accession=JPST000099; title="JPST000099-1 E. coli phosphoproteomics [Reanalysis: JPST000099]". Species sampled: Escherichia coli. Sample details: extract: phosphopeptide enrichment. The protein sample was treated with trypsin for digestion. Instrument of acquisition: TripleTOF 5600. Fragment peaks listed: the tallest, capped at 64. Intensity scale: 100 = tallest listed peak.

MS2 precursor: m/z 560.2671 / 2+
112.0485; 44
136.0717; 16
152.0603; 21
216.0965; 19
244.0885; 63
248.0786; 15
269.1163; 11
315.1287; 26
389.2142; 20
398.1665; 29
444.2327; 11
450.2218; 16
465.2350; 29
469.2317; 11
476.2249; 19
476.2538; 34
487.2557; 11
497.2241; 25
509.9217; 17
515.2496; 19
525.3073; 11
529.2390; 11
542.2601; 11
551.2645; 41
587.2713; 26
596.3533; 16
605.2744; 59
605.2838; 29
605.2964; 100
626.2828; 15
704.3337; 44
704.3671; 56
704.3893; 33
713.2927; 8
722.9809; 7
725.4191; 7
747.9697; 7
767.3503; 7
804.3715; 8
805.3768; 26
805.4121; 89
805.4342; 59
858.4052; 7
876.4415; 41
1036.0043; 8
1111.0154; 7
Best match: GDAATVESVDR, 99%
PTMs: none; Mass error: -0.7 ppm; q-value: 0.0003; Source protein: Hydrogenase-1 large chain (hyaB, P0ACD8); Position in protein: 423-433; Measured neutral mass: 1118.520 Da
Fragment annotation: a(3)+ = 216.10; b(3)+ = 244.09; b(4)+ = 315.13; y(3)+ = 389.21; b(5)-H2O+ = 398.17; y(9)-H2O++ = 465.24; y(4)+ = 476.25; b(6)+ = 515.25; prec-H2O++ = 551.26; y(5)-H2O+ = 587.27; y(5)+ = 605.28; b(7)-H2O+ = 626.28; y(6)+ = 704.37; y(7)+ = 805.41; y(8)+ = 876.44